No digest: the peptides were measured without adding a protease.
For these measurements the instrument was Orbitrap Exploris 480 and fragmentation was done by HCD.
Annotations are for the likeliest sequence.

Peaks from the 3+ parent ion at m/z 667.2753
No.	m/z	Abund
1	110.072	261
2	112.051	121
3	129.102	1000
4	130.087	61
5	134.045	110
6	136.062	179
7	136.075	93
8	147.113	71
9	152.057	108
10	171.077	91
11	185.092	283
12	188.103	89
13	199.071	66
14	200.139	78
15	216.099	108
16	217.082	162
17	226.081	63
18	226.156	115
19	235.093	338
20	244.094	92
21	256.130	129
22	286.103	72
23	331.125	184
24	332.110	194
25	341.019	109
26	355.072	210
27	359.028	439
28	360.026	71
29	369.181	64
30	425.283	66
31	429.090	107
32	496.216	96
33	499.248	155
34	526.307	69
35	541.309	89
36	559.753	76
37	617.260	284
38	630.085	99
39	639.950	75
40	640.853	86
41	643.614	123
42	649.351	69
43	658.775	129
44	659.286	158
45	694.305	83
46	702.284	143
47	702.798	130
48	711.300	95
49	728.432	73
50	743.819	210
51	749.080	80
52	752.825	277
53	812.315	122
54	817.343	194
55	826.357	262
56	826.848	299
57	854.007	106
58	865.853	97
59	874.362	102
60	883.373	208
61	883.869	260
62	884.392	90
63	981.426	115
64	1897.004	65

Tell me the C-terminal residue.
It is aspartate (D).

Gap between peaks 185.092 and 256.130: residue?
A difference of 71.038 is observed; it matches alanine (A), residue mass 71.037.

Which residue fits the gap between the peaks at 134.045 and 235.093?
The spacing comes out at 101.048. That corresponds to threonine (T), residue mass 101.048.

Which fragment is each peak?
134.045 [y(1) +D] | 235.093 [y(2) +T] | 185.092 [b(2) +[+42.0106]-AA] | 256.130 [b(3) +A] | 499.248 [b(5) +KD] | 369.181 [b(7)^2 +TH] | 981.426 [b(9) +ED] | 559.753 [b(10)^2 +H] | 617.260 [b(11)^2 +D] | 711.300 [b(13)^2 +TS] | 883.373 [b(16)^2 +TEN] | 217.082 [y(2)-18] | 331.125 [y(3)-18] | 332.110 [y(3)-17] | 658.775 [b(12)-18^2] | 752.825 [b(14)-18^2] | 817.343 [b(15)-18^2] | 874.362 [b(16)-18^2] | 188.103 [internal NT-28] | 200.139 [internal AK] | 216.099 [internal NT] | 226.081 [internal EN-18] | 244.094 [internal EN] | 110.072 [imm(H)] | 883.869 [b(16)^2 isotope]

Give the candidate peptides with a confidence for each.
* [+42.0106]-AAAKDTHEDHDTSTENTD 99%

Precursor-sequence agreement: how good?
The calculated m/z is 667.2752, so the error is +0.1 ppm.

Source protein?
Ran-specific GTPase-activating protein (RANBP1, P43487, Homo sapiens), residues 2 to 19.

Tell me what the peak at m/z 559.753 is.
m/z 559.753: b(10)^2, the first 10 residues (AAAKDTHEDH), charge 2+.